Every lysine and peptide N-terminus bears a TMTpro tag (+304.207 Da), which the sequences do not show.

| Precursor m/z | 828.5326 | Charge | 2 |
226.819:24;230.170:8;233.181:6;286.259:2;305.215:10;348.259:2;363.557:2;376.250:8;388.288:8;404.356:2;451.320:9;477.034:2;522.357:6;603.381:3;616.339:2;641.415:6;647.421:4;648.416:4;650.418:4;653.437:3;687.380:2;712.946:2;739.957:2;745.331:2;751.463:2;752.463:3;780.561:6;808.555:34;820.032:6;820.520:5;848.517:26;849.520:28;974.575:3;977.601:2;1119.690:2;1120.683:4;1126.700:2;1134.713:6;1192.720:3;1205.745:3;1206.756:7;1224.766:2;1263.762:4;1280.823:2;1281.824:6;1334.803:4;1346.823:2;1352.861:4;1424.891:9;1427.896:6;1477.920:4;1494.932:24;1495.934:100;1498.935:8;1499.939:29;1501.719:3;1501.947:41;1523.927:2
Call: AKPTQAK
Estimated probability: 99%
Also possible: none
Mods: only the fixed ones | Theoretical neutral mass: 1655.0552 Da | Bond coverage: 6 of 6 | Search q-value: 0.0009 | Precursor neutral mass: 1655.051 Da | Residues whose order the peaks leave open: none
What each peak is: 451.320 y1 +K, 522.357 y2 +A, 650.418 y3 +Q, 751.463 y4 +T, 848.517 y5 +P, 1280.823 y6 +K, 376.250 b1 +A, 808.555 b2 +K, 1134.713 b5 +PTQ, 1205.745 b6 +A, 603.381 b6++, 348.259 a1, 780.561 a2, 305.215 intact tag, 849.520 y5 iso1

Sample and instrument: Digestion of the proteins employed trypsin. Source instrument: Orbitrap Fusion Lumos.